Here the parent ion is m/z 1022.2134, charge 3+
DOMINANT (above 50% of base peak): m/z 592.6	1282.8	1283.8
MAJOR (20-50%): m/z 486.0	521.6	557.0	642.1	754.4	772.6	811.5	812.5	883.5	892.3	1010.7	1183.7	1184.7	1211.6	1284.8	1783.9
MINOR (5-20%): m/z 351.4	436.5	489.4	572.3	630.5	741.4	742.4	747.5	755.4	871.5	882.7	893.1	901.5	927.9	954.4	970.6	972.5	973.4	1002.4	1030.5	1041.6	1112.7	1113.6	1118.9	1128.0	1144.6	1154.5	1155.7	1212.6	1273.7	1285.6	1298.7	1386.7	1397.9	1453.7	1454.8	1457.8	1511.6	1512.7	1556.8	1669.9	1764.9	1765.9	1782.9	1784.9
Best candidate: [TMTpro]-PVEAAVVAAAVPSSGSGVGGGGTAGPGTGGLPR - high
PTMs: a TMTpro tag on the N-terminus
Elemental formula: C125[13C]7H219N37[15N]2O44
Calculated monoisotopic mass: 3063.6274 Da
Precursor error: -2.9 ppm
Share of listed intensity explained: 62%
Bond coverage: 14 of 32
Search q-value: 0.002
Taxon: Homo sapiens
Precursor neutral mass: 3063.618 Da
Order not shown by the fragments: P1-E3, P12-S14, G15-V18, G20-A24, P26-R33
Fragment ions: y8 (754.4); y9 (811.5); y14 (1154.5); y15 (1211.6); y19 (1511.6); y22 (1782.9); y22++ (892.3); b3 (630.5); b4++ (351.4); b5 (772.6); b6 (871.5); b6++ (436.5); b7 (970.6); b7++ (486.0); b8 (1041.6); b8++ (521.6); b9 (1112.7); b9++ (557.0); b10 (1183.7); b10++ (592.6); b11++ (642.1); b18++ (927.9); b24++ (1128.0); y19-H2O++ (747.5); y22-H2O (1764.9); y31-H2O++ (1273.7); b11 or y31++ (1282.8); y8 isotope (755.4); y9 isotope (812.5); b9 isotope (1113.6); b10 isotope (1184.7); y15 isotope (1212.6); y19 isotope (1512.7)

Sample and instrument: Organism(s): Homo sapiens. Experimental condition: strain: HEK293T; material: cultured cells; extract: AHA-labelled newly synthesized proteins, streptavidin enrichment. The protease used was trypsin. These are CID spectra acquired on Orbitrap Fusion Lumos. Fragments were measured at unit resolution, so match them within 0.5 m/z.